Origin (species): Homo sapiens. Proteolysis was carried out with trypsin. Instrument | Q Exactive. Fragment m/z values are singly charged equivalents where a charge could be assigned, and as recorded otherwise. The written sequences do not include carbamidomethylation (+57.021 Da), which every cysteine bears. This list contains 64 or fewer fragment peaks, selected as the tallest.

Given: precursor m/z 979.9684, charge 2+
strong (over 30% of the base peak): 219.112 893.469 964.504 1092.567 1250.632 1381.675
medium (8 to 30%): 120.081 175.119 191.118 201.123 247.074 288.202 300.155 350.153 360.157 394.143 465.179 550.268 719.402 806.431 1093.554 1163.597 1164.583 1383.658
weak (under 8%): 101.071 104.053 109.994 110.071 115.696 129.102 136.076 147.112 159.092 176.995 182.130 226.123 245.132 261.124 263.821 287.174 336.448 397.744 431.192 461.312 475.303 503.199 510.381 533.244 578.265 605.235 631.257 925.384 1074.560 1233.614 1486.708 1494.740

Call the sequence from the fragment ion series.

From precursor m/z 979.9684 and charge 2+, the neutral mass comes to 1957.922 Da.

The y ladder begins at 19.018 (water plus a proton) and is read from the C-terminus:
y1 175.119: +156.101 = R
y2 288.202: +113.083 = L/I
y? 719.402: +431.200 = an unresolved gap
y? 806.431: +87.029 = S
y? 893.469: +87.038 = S
y? 964.504: +71.035 = A
y? 1092.567: +128.063 = Q
y? 1163.597: +71.030 = A
y? 1250.632: +87.035 = S
y? 1381.675: +131.043 = M
y? 1494.740: +113.065 = L/I
From: last y ion; to: whole peptide (MH+); difference: 464.19 = an unresolved gap

Reading from the N-terminal end, the b series starts at a proton (1.007):
b2 219.112: +218.105 = a gap that could be A + F
b3 350.153: +131.041 = M
b4 465.179: +115.026 = D
b5 578.265: +113.086 = L/I

From these steps alone: [218.105]MDLMSAQASS[431.200]LR. L = Leu or Ile.

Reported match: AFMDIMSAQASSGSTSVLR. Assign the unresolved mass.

218.105 = AF (calculated 218.106)
431.200 = GSTSV (calculated 431.202)
The whole peptide comes to 1957.924 Da, against 1957.922 measured.

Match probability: 0.99
Matched peaks: 175.119 y1, 288.202 y2, 719.402 y7, 806.431 y8, 893.469 y9, 964.504 y10, 1092.567 y11, 1163.597 y12, 1250.632 y13, 1381.675 y14, 1494.740 y15, 219.112 b2, 350.153 b3, 465.179 b4, 578.265 b5, 1074.560 y11-H2O, 1233.614 y13-NH3, 191.118 a2, 550.268 a5, 245.132 int. IM, 247.074 int. MD, 360.157 int. MDI, 394.143 int. FMD, 101.071 imm(Q), 104.053 imm(M), 120.081 imm(F)